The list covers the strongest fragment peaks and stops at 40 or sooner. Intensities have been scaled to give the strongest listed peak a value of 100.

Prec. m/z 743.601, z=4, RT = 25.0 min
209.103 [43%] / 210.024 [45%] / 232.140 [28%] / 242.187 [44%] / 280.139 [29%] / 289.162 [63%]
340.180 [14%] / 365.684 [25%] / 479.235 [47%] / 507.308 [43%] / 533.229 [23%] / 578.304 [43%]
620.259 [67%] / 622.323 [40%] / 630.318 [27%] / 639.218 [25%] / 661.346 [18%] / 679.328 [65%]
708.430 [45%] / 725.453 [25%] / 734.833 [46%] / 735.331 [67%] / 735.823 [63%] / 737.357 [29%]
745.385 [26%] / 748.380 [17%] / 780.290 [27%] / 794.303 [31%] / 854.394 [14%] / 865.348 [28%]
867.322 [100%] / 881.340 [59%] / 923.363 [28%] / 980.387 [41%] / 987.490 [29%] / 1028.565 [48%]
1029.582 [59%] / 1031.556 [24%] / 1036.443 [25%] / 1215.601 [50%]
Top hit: AHAAQVTC[+57.0215]VAASPHKDSVFLSC[+71.0371]SEDNR - 40%
Observed mass: 2970.375 Da
Annotated peaks:
y2	289.162
y4	533.229
y5	620.259
y6	794.303
y7	881.340
y14^2	854.394
b2	209.103
b3	280.139
b5	479.235
b6	578.304
b7^2	340.180
b7-H2O	661.346

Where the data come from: The sample was obtained from Homo sapiens. Recorded for this sample: strain: HEK293T; material: cells; treatment: paclitaxel (mitotic arrest); time: mitosis; medium: DMEM with 10% fetal bovine serum; extract: anti-FLAG immunoprecipitation, in-gel digest. The digesting enzyme was trypsin. Data were collected with HCD fragmentation on Q Exactive HF.